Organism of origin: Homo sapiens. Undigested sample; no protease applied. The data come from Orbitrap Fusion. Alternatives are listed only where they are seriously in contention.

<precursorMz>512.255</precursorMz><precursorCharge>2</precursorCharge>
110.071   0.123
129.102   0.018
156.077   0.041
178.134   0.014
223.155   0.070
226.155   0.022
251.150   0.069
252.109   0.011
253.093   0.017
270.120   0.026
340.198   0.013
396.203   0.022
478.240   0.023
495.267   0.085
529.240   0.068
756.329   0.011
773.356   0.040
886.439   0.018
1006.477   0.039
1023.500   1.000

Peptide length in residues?
The peptide is 8 residues long.

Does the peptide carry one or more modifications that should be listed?
No modification to report.

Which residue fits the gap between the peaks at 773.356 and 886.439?
Gap 113.083: leucine or isoleucine (L/I), residue mass 113.084.

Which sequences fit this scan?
{"HLYDPKNH": "99%"}

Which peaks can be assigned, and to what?
110.071 imm(H)
156.077 y1
223.155 a2
251.150 b2
252.109 y2-H2O
253.093 y2-NH3
270.120 y2
340.198 int. PKN
396.203 b3-H2O
478.240 y4-NH3
495.267 y4
529.240 b4
756.329 y6-NH3
773.356 y6
886.439 y7
1023.500 precursor

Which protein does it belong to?
Calponin-2 (CNN2, Q99439), residues 189 to 196.